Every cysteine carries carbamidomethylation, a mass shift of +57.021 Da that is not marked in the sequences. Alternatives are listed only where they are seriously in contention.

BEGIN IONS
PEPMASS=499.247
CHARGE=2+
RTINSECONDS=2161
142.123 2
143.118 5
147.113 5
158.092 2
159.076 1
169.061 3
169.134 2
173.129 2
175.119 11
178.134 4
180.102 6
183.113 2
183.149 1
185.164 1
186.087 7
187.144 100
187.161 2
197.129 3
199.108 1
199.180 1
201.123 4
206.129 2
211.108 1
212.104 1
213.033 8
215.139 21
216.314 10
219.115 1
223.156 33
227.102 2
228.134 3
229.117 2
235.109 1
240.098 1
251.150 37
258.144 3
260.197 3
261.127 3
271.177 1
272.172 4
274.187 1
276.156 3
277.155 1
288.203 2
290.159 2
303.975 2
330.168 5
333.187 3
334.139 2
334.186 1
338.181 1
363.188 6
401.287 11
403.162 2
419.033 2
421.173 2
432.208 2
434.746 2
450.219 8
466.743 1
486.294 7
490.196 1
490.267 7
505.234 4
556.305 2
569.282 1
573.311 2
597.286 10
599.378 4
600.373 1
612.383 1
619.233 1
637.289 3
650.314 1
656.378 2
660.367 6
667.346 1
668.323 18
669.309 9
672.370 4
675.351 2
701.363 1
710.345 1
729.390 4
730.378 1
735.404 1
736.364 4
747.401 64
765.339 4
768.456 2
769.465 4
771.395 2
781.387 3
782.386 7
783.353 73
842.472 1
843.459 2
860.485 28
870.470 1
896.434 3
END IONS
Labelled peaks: y1 +K = 147.113 | y2 +E = 276.156 | y3 +S = 363.188 | y4 +S = 450.219 | y5 +F = 597.286 | y6 +A = 668.323 | y7 +D = 783.353 | y8 +L = 896.434 | b2 +TL = 215.139 | b3 +D = 330.168 | y2-H2O = 258.144 | y4-H2O = 432.208 | y6-H2O = 650.314 | y7-H2O = 765.339 | b2-H2O = 197.129 | a2 = 187.144 | internal-LD-CO = 201.123 | internal-LD = 229.117 | internal-FS = 235.109 | internal-DAF = 334.139 | internal-DAFS = 421.173
Assignment: TLDAFSSEK
Assignment confidence: secure
Mods: none | Formula: C43H68N10O17 | Calculated mass: 996.4764 Da | Share of listed intensity explained: 42% | Backbone bonds with an ion: 8 of 8 | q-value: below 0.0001 | Protein match: Serine/threonine-protein phosphatase CPPED1 (CPPED1, Q58DC0) | Protein positions: 17-25 | Order not fixed by the main ion series: none
Probable second peptide in the scan: HLSSGDLLR [z=2] - y1 = 175.119 | b2 = 251.150 | y2 = 288.203 | b3 = 338.181 | y3 = 401.287 | y6 = 660.367 | b7 = 710.345 | y7 = 747.401 | y8 = 860.485

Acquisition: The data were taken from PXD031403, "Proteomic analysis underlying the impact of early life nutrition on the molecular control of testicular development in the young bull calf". Organism: Bos taurus. The sample: material: testes parenchyma. The enzyme used for digestion was trypsin. Note that the data were acquired on Q Exactive with HCD fragmentation.